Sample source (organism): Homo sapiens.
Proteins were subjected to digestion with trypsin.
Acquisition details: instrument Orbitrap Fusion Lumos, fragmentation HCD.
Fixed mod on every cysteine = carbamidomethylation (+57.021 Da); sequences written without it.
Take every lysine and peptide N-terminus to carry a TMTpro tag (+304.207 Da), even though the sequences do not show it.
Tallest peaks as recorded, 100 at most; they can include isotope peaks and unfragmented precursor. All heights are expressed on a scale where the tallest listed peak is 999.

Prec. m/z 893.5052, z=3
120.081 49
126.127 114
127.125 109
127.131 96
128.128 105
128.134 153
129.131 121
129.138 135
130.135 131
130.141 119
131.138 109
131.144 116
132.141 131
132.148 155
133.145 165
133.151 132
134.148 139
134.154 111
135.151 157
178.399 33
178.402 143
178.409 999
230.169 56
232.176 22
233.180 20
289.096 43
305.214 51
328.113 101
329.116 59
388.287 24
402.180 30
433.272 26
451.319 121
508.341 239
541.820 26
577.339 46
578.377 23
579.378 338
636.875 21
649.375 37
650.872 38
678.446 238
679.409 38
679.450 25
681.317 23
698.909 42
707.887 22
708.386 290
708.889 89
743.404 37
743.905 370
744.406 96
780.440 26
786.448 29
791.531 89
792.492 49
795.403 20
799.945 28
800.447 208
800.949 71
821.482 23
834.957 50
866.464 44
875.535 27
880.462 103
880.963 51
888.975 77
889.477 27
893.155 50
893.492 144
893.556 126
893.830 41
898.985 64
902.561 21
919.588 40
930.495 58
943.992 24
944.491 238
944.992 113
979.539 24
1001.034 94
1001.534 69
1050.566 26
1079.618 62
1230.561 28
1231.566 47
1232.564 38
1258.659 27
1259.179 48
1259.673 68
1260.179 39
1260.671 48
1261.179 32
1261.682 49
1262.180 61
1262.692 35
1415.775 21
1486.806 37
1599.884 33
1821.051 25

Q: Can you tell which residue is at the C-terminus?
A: Lysine, K.

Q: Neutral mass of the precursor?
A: Subtract 1.00728 from the m/z and multiply the result by 3: 2677.494 Da.

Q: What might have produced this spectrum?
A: SKEEAFDAICQLVAGK - secure

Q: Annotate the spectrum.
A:
ion	m/z
imm. F	120.081
reporter	126.127
reporter	127.125
reporter	127.131
reporter	128.128
reporter	128.134
reporter	129.131
reporter	129.138
reporter	130.135
reporter	130.141
reporter	131.138
reporter	131.144
reporter	132.141
reporter	132.148
reporter	133.145
reporter	133.151
reporter	134.148
reporter	134.154
reporter	135.151
int. CQ	289.096
whole tag	305.214
int. ICQ	402.180
y1	451.319
y2	508.341
b4++	541.820
b5++	577.339
y3	579.378
b6++	650.872
y4	678.446
y4 isotope	679.450
b7++	708.386
b7++ isotope	708.889
b8++	743.905
b8++ isotope	744.406
y5	791.531
b9++	800.447
b9++ isotope	800.949
b10++	880.462
b10++ isotope	880.963
y6-NH3	902.561
y6	919.588
b11++	944.491
b11++ isotope	944.992
b12++	1001.034
b12++ isotope	1001.534
b13++	1050.566
y7	1079.618
b7	1415.775
b8	1486.806
b9	1599.884